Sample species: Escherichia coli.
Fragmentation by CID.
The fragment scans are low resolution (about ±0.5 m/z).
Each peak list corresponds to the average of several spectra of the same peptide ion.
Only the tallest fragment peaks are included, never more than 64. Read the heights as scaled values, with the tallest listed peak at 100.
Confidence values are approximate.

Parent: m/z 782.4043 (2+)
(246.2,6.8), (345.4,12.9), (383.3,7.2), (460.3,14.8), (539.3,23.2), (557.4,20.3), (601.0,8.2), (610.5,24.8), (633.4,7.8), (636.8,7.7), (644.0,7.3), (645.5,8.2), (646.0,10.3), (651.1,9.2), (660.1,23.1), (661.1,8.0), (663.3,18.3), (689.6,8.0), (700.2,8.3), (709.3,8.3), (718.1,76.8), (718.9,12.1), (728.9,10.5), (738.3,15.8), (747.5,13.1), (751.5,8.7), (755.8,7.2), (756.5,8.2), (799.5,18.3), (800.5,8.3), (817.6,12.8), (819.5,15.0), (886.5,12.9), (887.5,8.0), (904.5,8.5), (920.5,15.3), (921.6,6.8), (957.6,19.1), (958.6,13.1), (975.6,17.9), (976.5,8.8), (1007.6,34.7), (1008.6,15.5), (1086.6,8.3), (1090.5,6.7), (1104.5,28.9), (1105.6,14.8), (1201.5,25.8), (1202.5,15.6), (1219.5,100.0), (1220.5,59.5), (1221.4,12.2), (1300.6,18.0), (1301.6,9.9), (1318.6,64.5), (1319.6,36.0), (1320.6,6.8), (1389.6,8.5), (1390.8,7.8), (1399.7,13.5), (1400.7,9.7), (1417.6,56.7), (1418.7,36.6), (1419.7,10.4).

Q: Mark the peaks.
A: 246.2 = y2 +VK, 345.4 = y3 +V, 460.3 = y4 +D, 747.5 = y7 +SAE, 1007.6 = y9 +PY, 689.6 = y12²⁺ +ITR, 718.1 = y13²⁺ +G, 557.4 = b5, 904.5 = b8 +PYS, 975.6 = b9 +A, 1104.5 = b10 +E, 1219.5 = b11 +D, 610.5 = b11²⁺, 1318.6 = b12 +V, 1417.6 = b13 +V, 383.3 = b4-H2O, 539.3 = b5-H2O, 799.5 = b7-H2O, 886.5 = b8-H2O, 957.6 = b9-H2O, 1086.6 = b10-H2O, 1201.5 = b11-H2O, 1300.6 = b12-H2O, 1399.7 = b13-H2O, 660.1 = y6 or b12²⁺, 800.5 = b7-H2O 13C, 958.6 = b9-H2O 13C, 976.5 = b9 13C, 1008.6 = y9 13C, 1105.6 = b10 13C, 1220.5 = b11 13C, 1319.6 = b12 13C, 1400.7 = b13-H2O 13C, 1418.7 = b13 13C

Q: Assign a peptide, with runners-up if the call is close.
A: EGITRPYSAEDVVK
Assignment confidence: very high

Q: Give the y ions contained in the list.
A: y2, y3, y4, y7, y9, y12 and y13.

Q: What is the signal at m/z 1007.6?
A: At m/z 1007.6 the ion is y9, which denotes the last 9 residues (PYSAEDVVK), charge 1+.

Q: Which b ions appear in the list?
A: b5, b8, b9, b10, b11, b12 and b13.

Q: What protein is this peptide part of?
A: Isocitrate lyase (aceA, P0A9G6), residues 21 to 34.